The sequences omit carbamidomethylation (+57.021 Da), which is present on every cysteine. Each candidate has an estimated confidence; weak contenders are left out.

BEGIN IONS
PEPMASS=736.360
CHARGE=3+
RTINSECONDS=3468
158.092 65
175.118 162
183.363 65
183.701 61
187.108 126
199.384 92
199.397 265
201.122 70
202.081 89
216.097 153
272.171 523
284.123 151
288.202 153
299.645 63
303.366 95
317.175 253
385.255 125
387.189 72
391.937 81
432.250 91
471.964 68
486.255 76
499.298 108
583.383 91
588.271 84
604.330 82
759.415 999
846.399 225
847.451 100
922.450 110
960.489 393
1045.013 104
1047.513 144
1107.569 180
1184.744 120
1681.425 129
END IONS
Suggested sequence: KEEVSSWLNSSNSPYNPIR
Estimated confidence: firm
Theoretical neutral mass: 2206.0655 Da
Bonds covered: 10 of 18
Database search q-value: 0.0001
Precursor neutral mass: 2206.058 Da
Peak identities: 759.42 is y6, 960.49 is y8, 846.40 is b7, 175.12 is y1, 288.20 is y2, 1047.51 is y9, 187.11 is int VS, 385.26 is y3, 499.30 is y4, 202.08 is int NS, 486.26 is b4, 387.19 is b3, 158.09 is y1-NH3

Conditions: The biological source of the sample is Schistosoma mansoni. Sample conditions: material: esophageal fragment of adult worm; time: adult, 45 days after mouse infection. Digestion: trypsin. Note that the instrument was Q Exactive HF.